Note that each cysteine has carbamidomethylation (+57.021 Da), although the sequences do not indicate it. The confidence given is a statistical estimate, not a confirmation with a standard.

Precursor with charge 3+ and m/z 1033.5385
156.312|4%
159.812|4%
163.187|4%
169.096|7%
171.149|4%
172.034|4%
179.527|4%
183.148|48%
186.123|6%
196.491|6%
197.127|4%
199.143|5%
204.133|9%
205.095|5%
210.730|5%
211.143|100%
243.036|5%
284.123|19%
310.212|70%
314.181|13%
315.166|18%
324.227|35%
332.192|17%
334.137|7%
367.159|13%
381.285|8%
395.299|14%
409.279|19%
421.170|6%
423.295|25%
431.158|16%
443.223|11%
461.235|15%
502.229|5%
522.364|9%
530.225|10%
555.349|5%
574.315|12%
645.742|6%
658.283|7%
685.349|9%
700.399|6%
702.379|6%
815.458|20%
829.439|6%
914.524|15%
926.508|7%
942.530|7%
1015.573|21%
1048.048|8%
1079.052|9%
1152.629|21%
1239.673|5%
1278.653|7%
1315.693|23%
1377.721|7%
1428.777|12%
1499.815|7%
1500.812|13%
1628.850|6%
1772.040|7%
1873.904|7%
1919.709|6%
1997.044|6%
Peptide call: IPIVVSGFEPADM[Oxidation]VQAIYHTVLQLEQGK, probability 99%
Modifications: oxidation on M13 | Formula: C141H224N34O42S | Calculated mass: 3097.6158 Da | Mass error: -7.1 ppm | Protein match: Hydrogenase expression/formation protein HypD (Fjoh_3912, A5FCZ4) | Residues: 212-239 | Stretches of unproven order: I1-P2, S6-E9, P10-Q15, G27-K28
Fragment matches:
* 169.096 = int(PA)
* 171.149 = int(VV-CO)
* 183.148 = a2
* 186.123 = y2-H2O
* 199.143 = int(VV)
* 204.133 = y2
* 205.095 = int(GF)
* 211.143 = b2
* 284.123 = int(PAD)
* 310.212 = int(PIV)
* 314.181 = y3-H2O
* 315.166 = y3-NH3
* 324.227 = b3
* 332.192 = y3
* 334.137 = int(GFE)
* 395.299 = a4
* 409.279 = int(PIVV)
* 421.170 = int(SGFE)
* 423.295 = b4
* 431.158 = int(PADM[Oxidation])
* 443.223 = y4-H2O
* 461.235 = y4
* 522.364 = b5
* 530.225 = int(PADM[Oxidation]V)
* 574.315 = y5
* 658.283 = int(PADM[Oxidation]VQ)
* 685.349 = y6-NH3
* 702.379 = y6
* 815.458 = y7
* 914.524 = y8
* 942.530 = b9
* 1015.573 = y9
* 1079.052 = y19^2
* 1152.629 = y10
* 1315.693 = y11
* 1428.777 = y12
* 1499.815 = y13
* 1500.812 = y13 M+1

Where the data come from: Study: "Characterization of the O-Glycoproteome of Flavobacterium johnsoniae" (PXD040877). The sample is from Flavobacterium johnsoniae UW101. The sample: strain: UW101; material: soluble fraction; extract: SDS-PAGE gel bands, trypsin digest. The proteins were cleaved with trypsin. Instrument for these spectra: Orbitrap Fusion Lumos.